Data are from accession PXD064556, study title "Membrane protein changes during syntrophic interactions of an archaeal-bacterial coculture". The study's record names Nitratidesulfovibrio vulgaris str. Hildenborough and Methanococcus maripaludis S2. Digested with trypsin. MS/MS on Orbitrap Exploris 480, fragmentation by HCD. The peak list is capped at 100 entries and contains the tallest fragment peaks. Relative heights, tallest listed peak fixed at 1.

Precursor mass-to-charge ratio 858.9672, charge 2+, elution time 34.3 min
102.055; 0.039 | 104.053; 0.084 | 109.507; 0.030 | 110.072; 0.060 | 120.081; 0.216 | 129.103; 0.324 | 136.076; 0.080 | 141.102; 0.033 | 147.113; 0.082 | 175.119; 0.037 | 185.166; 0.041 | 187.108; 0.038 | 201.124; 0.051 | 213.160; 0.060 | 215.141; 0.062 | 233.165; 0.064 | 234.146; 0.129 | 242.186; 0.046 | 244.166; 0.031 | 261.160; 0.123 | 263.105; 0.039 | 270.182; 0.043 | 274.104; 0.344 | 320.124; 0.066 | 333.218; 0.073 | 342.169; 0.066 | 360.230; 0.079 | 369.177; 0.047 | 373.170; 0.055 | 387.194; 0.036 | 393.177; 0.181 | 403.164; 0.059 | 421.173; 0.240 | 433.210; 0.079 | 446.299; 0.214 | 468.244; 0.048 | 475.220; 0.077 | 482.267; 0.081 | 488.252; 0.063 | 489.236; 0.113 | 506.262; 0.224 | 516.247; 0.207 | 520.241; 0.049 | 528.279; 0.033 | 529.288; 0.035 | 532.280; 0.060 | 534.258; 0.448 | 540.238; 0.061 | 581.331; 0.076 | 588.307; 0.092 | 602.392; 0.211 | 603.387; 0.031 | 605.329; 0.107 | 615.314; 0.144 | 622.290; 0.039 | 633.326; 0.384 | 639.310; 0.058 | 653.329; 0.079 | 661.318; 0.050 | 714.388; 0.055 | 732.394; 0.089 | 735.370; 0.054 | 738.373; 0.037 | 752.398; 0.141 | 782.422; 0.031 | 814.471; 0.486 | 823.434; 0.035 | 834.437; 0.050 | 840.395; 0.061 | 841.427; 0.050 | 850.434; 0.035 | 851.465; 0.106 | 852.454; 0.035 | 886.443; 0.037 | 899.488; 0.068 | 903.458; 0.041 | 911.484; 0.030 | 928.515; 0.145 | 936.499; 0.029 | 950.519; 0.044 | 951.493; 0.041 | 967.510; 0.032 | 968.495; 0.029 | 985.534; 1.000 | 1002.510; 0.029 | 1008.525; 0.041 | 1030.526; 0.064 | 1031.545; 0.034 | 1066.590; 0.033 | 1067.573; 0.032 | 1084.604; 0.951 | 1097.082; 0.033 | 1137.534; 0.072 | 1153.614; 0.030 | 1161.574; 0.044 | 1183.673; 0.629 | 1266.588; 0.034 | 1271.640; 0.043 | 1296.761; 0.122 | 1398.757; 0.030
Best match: TGDFLVVGNPDGVLVSK - 0.99
Modified residues: none | Chemical formula: C77H125N19O25 | Precursor error: +6.1 ppm | Intensity explained: 74% | Cleavages seen: 12 of 16 | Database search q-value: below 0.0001 | Protein: Probable translation initiation factor IF-2 (infB, Q6M0I6) | Taxon: Methanococcus maripaludis | Observed mass: 1715.920 Da | Residues the ladder does not order: T1-D3, P10-D11, G12-V13
Peak assignments: [(147.113, "y1"), (234.146, "y2"), (333.218, "y3"), (446.299, "y4"), (602.392, "y6"), (814.471, "y8"), (928.515, "y9"), (985.534, "y10"), (1084.604, "y11"), (1183.673, "y12"), (1296.761, "y13"), (274.104, "b3"), (421.173, "b4"), (534.258, "b5"), (633.326, "b6"), (732.394, "b7"), (903.458, "b9"), (1271.640, "b13"), (129.103, "y1-H2O"), (911.484, "y9-NH3"), (1066.590, "y11-H2O"), (1067.573, "y11-NH3"), (403.164, "b4-H2O"), (516.247, "b5-H2O"), (615.314, "b6-H2O"), (714.388, "b7-H2O"), (886.443, "b9-NH3"), (393.177, "a4"), (506.262, "a5"), (605.329, "a6"), (185.166, "int. LV-CO"), (187.108, "int. VS"), (213.160, "int. LV"), (233.165, "int. FL-CO"), (261.160, "int. FL"), (263.105, "int. DF"), (270.182, "int. GVL"), (320.124, "int. GDF"), (360.230, "int. FLV"), (369.177, "int. PDGV"), (433.210, "int. GDFL"), (482.267, "int. PDGVL"), (581.331, "int. PDGVLV"), (120.081, "imm(F)")]